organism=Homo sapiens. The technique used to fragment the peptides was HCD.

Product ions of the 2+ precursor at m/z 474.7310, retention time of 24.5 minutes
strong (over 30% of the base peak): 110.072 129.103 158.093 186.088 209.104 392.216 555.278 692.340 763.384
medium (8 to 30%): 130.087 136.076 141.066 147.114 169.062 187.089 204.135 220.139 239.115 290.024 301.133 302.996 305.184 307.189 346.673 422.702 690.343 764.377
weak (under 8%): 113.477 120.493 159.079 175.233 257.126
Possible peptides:
  NAAHYSTGK, 0.99
Mods: none
Calculated monoisotopic mass: 947.4461 Da
Precursor mass error: +1.4 ppm
Explained intensity: 88%
Backbone bonds with an ion: 7 of 8
Precursor neutral mass: 947.447 Da
Residues whose order the peaks leave open: N1-A2
Ions assigned: 110.07: immonium H, 129.10: y1-H2O, 130.09: y1-NH3, 136.08: immonium Y, 141.07: internal TG-H2O, 147.11: y1, 158.09: a2, 159.08: internal TG, 169.06: b2-NH3, 186.09: b2, 187.09: b2 M+1, 204.14: y2, 209.10: internal AH, 239.12: b3-H2O, 257.13: b3, 301.13: internal HY, 305.18: y3, 346.67: y6²⁺, 392.22: y4, 555.28: y5, 692.34: y6, 763.38: y7